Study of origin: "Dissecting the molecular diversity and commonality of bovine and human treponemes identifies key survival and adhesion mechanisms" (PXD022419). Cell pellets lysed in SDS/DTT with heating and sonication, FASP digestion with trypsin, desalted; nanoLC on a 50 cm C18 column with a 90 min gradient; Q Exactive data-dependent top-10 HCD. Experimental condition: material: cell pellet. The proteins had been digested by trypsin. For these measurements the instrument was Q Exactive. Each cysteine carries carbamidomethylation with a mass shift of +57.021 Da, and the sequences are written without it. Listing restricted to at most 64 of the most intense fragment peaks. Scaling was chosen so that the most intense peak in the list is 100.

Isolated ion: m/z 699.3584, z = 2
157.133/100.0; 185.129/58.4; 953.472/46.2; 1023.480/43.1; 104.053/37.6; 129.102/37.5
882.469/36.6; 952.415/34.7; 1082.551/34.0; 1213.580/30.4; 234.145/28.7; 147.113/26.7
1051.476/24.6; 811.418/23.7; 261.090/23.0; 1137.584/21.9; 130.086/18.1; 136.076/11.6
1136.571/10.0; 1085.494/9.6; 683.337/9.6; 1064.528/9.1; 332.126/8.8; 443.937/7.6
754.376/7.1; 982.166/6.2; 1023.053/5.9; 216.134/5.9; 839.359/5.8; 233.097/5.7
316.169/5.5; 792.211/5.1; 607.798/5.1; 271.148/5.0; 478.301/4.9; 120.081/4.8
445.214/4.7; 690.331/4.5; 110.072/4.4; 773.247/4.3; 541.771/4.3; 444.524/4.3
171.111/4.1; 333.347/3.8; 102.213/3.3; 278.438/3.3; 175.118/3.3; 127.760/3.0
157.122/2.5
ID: none found
Measured neutral mass: 1396.702 Da